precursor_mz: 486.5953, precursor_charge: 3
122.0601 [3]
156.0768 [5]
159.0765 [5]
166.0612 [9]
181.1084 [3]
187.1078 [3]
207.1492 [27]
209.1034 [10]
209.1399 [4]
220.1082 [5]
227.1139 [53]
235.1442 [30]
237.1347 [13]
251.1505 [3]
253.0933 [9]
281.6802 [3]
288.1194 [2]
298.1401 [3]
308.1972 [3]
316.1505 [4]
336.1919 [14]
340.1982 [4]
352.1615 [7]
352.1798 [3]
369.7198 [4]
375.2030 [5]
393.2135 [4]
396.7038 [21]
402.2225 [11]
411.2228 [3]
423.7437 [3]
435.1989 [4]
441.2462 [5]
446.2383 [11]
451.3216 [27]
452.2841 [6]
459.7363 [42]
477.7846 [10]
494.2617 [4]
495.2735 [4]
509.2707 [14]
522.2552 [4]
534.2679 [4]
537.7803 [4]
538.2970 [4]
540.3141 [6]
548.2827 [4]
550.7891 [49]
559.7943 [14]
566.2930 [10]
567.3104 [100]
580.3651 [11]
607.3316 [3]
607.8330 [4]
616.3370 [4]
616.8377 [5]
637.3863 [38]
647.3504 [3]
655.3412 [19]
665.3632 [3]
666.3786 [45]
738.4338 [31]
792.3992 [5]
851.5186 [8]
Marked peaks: 227.1139 is y2 +HA, 340.1982 is y3 +L, 441.2462 is y4 +T, 540.3141 is y5 +V, 655.3412 is y6 +D, 792.3992 is y7 +H, 396.7038 is y7 2+, 446.2383 is y8 2+ +V, 452.2841 is b1 +(tmtpro)-F, 567.3104 is b2 +D, 666.3786 is b3 +V, 402.2225 is b4 2+ +H, 459.7363 is b5 2+ +D, 509.2707 is b6 2+ +V, 559.7943 is b7 2+ +T, 616.3370 is b8 2+ +L, 209.1034 is y2-H2O, 393.2135 is b4-H2O 2+, 550.7891 is b7-H2O 2+, 607.3316 is b8-H2O 2+, 209.1399 is int(VH-CO), 237.1347 is int(VH), 251.1505 is int(LH), 253.0933 is int(HD), 298.1401 is int(DVT-H2O), 316.1505 is int(DVT), 352.1615 is int(DVH), 607.8330 is b8-H2O 2+ iso1, 616.8377 is b8 2+ iso1
Proposed sequence: (tmtpro)-FDVHDVTLHA
How sure: 99%
Error: +0.4 ppm
Explained intensity: 61%
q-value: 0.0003
Protein: Elongation factor 2 (Eef2, P58252)
Position in protein: 702-711
Cleavage: one end was not made by the enzyme

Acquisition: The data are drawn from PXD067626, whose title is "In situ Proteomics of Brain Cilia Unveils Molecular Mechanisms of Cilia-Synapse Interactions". The material is from Mus musculus. The sample: extract: streptavidin-enriched biotinylated proteins; fraction: fraction 5. The sample was digested using trypsin. Dissociation method: HCD.